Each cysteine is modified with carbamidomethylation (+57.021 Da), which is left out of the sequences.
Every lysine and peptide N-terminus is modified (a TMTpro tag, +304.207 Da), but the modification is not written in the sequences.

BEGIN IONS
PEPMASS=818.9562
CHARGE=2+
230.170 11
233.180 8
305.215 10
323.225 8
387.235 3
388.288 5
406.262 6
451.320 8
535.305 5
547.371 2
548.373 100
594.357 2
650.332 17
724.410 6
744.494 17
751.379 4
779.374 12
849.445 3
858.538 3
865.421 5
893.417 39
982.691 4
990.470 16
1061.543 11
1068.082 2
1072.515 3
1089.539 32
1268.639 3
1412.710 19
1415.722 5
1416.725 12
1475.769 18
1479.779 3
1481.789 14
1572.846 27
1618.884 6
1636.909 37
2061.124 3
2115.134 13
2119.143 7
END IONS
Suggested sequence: TEDENPVPK (prob. 99%)
Modifications: only the fixed ones
Calculated mass: 1635.8965 Da
Mass error: +0.8 ppm
Explained intensity: 64%
Bonds covered: 8 of 8
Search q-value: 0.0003
Species: Python bivittatus
Precursor neutral mass: 1635.898 Da
Assignments: 305.22 tag ion, 406.26 b1, 451.32 y1, 535.31 b2, 548.37 y2, 650.33 b3, 744.49 y4, 751.38 a4, 779.37 b4, 858.54 y5, 865.42 a5, 893.42 b5, 990.47 b6, 1061.54 a7, 1072.52 b7-NH3, 1089.54 b7, 1636.91 p

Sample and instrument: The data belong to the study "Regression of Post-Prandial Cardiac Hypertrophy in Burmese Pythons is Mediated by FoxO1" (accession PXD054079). Taxonomy: Python bivittatus. The sample: material: heart ventricle tissue; mixed: pooled feeding timepoints (TMT multiplex). Proteins were proteolysed with trypsin. The mass spectrometer was Q Exactive HF-X. Charge deconvolution was applied to those fragments whose charge was readable.